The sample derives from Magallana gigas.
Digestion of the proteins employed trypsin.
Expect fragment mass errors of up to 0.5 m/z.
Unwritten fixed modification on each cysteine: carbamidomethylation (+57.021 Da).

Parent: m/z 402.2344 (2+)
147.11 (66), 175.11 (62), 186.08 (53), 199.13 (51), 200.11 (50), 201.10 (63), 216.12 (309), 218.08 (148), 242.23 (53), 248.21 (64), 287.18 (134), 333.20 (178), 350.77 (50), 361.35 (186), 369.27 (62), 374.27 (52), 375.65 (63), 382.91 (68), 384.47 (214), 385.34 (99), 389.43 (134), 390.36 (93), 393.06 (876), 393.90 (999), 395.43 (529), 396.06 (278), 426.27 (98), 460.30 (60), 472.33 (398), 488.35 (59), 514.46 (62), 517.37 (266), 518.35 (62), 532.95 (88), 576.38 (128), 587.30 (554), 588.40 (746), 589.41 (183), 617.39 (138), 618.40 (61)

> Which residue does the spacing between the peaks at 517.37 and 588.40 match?
The residue mass of alanine (A) is 71.04, which matches the gap of 71.03.

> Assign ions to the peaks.
y1 147.11, b2-NH3 199.13, b2 216.12, y2 248.21, b3 287.18, y3 361.35, parent-H2O++ 393.06, b5-NH3 426.27, y4 460.30, y5 517.37, y5 iso1 518.35, y6 588.40, y6 iso1 589.41

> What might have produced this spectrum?
1. TNAGVLTK - 99%

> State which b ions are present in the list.
b2 and b3.

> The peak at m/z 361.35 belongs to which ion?
The ion observed at m/z 361.35 is y3. It represents the last 3 residues (LTK), charge 1+.